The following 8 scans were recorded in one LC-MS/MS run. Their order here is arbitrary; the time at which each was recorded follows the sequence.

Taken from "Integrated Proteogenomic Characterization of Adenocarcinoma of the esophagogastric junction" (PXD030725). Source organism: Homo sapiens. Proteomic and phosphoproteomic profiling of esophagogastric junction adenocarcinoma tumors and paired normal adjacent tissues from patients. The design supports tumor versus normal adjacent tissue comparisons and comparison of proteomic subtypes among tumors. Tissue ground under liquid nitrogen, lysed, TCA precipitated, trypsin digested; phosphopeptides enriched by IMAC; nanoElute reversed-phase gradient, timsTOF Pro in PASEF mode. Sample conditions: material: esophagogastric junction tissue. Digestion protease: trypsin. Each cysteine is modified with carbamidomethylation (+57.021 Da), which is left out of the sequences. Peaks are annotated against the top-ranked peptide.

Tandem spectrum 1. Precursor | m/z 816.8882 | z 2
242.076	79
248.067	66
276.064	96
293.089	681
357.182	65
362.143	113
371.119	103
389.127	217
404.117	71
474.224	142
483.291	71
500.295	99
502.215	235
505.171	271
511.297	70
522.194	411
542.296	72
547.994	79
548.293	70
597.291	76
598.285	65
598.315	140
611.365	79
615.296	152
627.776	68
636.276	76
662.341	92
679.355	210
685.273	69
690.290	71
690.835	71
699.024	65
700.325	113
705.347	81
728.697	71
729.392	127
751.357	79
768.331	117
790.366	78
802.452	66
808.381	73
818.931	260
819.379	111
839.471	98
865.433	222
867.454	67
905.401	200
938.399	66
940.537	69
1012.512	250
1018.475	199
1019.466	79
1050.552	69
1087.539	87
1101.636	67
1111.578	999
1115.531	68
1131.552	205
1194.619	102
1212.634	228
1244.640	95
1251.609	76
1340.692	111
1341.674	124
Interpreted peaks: {"y2": 293.09, "y4": 522.19, "y6": 768.33, "y7": 905.40, "y8": 1018.48, "y9": 1131.55, "y10": 1244.64, "b4": 389.13, "b5": 502.22, "b6": 615.30, "b8": 865.43, "b9": 1012.51, "b10": 1111.58, "b11": 1212.63, "b12": 1340.69, "y2-NH3": 276.06, "y3-NH3": 404.12, "y4-NH3": 505.17, "b3-H2O": 242.08, "b4-H2O": 371.12, "b6-H2O": 597.29, "b11-H2O": 1194.62, "b12-NH3++": 662.34, "precursor-NH3++": 808.38, "int. ILHF": 511.30}
Putative IDs:
* DGSELILHFVTQCN	high
Retention time: 75.9 min

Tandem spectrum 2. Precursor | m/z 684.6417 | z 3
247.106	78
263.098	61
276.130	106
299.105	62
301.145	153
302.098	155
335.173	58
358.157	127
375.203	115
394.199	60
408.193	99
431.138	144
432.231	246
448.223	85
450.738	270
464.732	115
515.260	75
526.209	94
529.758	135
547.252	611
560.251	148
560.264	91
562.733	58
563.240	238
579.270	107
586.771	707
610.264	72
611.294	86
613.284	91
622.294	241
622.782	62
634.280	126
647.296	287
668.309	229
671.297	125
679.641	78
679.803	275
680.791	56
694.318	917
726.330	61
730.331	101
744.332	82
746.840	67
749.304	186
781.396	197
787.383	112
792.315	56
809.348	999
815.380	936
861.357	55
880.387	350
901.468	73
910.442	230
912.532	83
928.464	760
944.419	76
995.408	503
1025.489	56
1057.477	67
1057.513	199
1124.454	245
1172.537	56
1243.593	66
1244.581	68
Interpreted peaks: {"y3": 375.20, "y4": 432.23, "y5": 547.25, "y6": 694.32, "y7": 809.35, "y8": 880.39, "y9": 995.41, "y10": 1124.45, "y10++": 562.73, "y14++": 746.84, "b3": 276.13, "b5": 560.26, "b6": 647.30, "b7": 744.33, "b8": 815.38, "b8++": 408.19, "b9": 928.46, "b9++": 464.73, "b10": 1057.51, "b11": 1172.54, "b11++": 586.77, "b12": 1243.59, "b12++": 622.29, "b13++": 679.80, "y7-NH3": 792.32, "y11-H2O++": 610.26, "y18-NH3++": 944.42, "b7-H2O": 726.33, "b9-H2O": 910.44, "b12-H2O++": 613.28, "a8": 787.38, "int. DAD": 302.10, "int. EDAD": 431.14}
Putative IDs:
* FGAFHSPALEDADFDGKPM	high
Retention time: 57.3 min

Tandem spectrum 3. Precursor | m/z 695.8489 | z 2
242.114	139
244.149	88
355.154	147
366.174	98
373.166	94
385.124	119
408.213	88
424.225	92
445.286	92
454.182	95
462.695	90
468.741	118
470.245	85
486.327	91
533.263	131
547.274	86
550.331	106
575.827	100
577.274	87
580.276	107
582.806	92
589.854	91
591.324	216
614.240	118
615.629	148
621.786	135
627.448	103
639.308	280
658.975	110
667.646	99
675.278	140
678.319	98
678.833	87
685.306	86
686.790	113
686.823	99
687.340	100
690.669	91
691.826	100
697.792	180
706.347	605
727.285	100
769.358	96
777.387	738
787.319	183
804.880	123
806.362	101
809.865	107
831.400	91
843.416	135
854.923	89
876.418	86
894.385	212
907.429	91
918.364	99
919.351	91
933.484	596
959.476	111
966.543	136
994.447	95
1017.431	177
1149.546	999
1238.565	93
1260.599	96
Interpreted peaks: {"y5": 591.32, "y6": 706.35, "y7": 777.39, "y9": 933.48, "y11": 1149.55, "y12++": 639.31, "precursor-NH3++": 687.34}
Putative IDs:
* LQN[Deamidated]TGVADGYPVR	fairly high
Retention time: 30.2 min

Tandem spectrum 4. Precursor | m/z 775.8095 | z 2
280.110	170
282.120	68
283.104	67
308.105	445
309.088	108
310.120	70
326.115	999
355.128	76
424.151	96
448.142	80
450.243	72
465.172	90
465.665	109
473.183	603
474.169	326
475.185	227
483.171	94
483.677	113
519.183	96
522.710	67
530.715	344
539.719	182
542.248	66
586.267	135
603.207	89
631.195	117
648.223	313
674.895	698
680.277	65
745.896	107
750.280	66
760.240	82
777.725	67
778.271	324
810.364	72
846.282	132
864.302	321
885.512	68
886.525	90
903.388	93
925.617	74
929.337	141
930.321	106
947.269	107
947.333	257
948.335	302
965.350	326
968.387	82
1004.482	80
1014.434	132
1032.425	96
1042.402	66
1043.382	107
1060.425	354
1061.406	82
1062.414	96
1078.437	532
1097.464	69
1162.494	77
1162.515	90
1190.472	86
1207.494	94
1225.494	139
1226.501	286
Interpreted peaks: {"y2": 326.12, "y3": 473.18, "y4": 586.27, "y7": 903.39, "y8": 1032.43, "b4": 448.14, "b5": 519.18, "b6": 648.22, "b8": 864.30, "b9": 965.35, "b10": 1078.44, "b11": 1225.49, "y2-H2O": 308.11, "y8-H2O": 1014.43, "b6-NH3": 631.20, "b7-NH3": 760.24, "b8-H2O": 846.28, "b9-H2O": 947.33, "b9-NH3": 948.34, "b10-H2O": 1060.43, "b10-NH3": 1061.41, "b11-H2O": 1207.49, "b10-NH3 iso1": 1062.41}
Putative IDs:
* M[Oxidation]EGNAEESTLFCF	high
Retention time: 74.3 min

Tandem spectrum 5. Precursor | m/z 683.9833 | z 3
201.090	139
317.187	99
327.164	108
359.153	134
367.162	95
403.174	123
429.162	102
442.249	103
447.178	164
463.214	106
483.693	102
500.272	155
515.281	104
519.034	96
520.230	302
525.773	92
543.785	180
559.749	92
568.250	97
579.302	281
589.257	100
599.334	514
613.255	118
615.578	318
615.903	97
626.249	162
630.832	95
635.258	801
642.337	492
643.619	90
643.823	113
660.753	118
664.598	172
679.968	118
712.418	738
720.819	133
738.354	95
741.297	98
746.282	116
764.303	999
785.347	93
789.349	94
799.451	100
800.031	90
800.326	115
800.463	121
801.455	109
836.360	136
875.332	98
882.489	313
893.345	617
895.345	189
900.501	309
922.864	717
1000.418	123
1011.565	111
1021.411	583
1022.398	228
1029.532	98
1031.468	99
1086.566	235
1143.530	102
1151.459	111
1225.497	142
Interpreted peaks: {"y4": 463.21, "y5": 520.23, "y6": 635.26, "y7": 764.30, "y8": 893.35, "y8++": 447.18, "y10": 1021.41, "y12++": 626.25, "b4": 500.27, "b5": 599.33, "b6": 712.42, "b7": 799.45, "b8": 900.50, "b9": 1029.53, "b9++": 515.28, "b10": 1086.57, "b10++": 543.79, "b11++": 579.30, "b12++": 643.82, "y7-H2O": 746.28, "y8-H2O": 875.33, "y13-H2O++": 660.75, "b8-H2O": 882.49, "b8-NH3++": 442.25, "int. TEGA": 359.15}
Putative IDs:
* KLEEVLSTEGAEEN[Deamidated]GNSDK	high
Retention time: 24.6 min

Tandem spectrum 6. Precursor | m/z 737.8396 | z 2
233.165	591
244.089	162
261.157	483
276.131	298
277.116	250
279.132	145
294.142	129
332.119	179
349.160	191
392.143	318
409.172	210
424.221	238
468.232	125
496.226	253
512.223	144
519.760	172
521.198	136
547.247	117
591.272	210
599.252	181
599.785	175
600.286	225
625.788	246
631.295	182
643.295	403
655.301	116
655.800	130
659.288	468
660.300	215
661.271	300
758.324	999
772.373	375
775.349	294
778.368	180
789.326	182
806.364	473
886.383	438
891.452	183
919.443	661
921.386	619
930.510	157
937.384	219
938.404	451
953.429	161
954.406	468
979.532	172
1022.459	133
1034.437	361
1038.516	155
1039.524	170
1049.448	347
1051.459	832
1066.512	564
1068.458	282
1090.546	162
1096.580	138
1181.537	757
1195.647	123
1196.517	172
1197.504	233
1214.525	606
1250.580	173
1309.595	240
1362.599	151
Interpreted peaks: {"y2": 294.14, "y3": 409.17, "y7": 954.41, "y8": 1051.46, "y9": 1214.53, "b2": 261.16, "b3": 424.22, "b6": 772.37, "b7": 919.44, "b8": 1066.51, "b9": 1181.54, "b9++": 591.27, "b10": 1309.60, "b10++": 655.30, "y2-H2O": 276.13, "y2-NH3": 277.12, "y3-NH3": 392.14, "y7-NH3": 937.38, "y8-NH3": 1034.44, "y9-H2O": 1196.52, "y9-NH3": 1197.50, "y9-NH3++": 599.25, "a2": 233.17, "a7": 891.45, "a8": 1038.52, "int. PHN": 349.16, "int. PHNF": 496.23, "int. YPHN": 512.22, "int. PHNFF": 643.30, "int. PHNFFD": 758.32, "b10++ iso1": 655.80, "a8 iso1": 1039.52}
Putative IDs:
* IFYPHNFFDQF	high
Retention time: 78.3 min

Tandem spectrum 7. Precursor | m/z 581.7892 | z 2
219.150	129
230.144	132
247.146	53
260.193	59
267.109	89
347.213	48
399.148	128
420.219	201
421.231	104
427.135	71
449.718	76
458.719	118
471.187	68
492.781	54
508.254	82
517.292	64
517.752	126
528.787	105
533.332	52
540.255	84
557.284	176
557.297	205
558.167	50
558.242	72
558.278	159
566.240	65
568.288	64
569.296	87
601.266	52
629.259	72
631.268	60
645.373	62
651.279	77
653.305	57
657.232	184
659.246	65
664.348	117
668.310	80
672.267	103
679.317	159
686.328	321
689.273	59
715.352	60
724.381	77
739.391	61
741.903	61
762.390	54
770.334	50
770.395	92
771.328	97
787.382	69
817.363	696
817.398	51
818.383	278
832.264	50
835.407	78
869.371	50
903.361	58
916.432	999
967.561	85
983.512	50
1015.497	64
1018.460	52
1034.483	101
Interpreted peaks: {"y2": 260.19, "y3": 420.22, "y4": 557.28, "y5": 686.33, "y6": 817.36, "y7": 916.43, "y7++": 458.72, "y8": 1015.50, "y8++": 508.25, "b2": 247.15, "y4-NH3": 540.26, "y5-H2O": 668.31, "y7-H2O++": 449.72, "a2": 219.15, "int. EH": 267.11, "int. EHC": 427.14}
Putative IDs:
* FVVMEHCLK	high
Retention time: 28.7 min

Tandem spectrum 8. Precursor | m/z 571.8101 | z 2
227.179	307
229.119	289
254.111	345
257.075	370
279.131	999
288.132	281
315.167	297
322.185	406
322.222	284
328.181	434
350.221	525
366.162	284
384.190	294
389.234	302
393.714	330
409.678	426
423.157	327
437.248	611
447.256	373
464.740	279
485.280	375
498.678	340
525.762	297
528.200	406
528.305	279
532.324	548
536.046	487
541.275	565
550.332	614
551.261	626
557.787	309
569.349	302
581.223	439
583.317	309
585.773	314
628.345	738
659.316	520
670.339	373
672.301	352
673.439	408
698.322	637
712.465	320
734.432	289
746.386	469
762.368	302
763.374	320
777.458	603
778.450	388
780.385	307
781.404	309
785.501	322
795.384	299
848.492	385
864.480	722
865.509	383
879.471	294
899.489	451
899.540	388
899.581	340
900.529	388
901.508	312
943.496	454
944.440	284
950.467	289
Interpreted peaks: {"y2": 279.13, "y3": 366.16, "b3": 350.22, "b4": 437.25, "b5": 550.33, "b7": 777.46, "b7++": 389.23, "b8": 864.48, "b5-H2O": 532.32, "a3": 322.22, "int. LNS": 315.17}
Putative IDs:
* VIHSILNSPY	high
Retention time: 45.6 min